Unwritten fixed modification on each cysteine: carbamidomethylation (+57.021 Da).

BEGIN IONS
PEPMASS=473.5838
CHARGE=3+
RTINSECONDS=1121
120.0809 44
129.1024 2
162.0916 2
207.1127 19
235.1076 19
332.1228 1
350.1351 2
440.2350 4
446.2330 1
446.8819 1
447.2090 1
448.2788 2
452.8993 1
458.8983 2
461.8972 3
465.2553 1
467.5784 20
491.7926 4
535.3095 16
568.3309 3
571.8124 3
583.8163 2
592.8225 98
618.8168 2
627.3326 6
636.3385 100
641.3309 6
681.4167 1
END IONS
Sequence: FSDSSTLIKHQR
Probability: 0.99
Other contenders: n/a
Modified residues: none
Calculated monoisotopic mass: 1417.7314 Da
Precursor mass error: -1.3 ppm
Backbone bonds with an ion: 8 of 11
Precursor neutral mass: 1417.730 Da
Order not fixed by the main ion series: T6-L7, H10-R12
Fragment matches:
m/z 440.24: y3
m/z 568.33: y4
m/z 681.42: y5
m/z 448.28: y7^2+
m/z 491.79: y8^2+
m/z 535.31: y9^2+
m/z 592.82: y10^2+
m/z 636.34: y11^2+
m/z 235.11: b2
m/z 350.14: b3
m/z 583.82: y10-H2O^2+
m/z 627.33: y11-H2O^2+
m/z 332.12: b3-H2O
m/z 207.11: a2
m/z 467.58: precursor-H2O^3+
m/z 120.08: immonium F

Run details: Sample details: run type: standard. Peptide fragmentation: HCD. Source: synthetic peptides.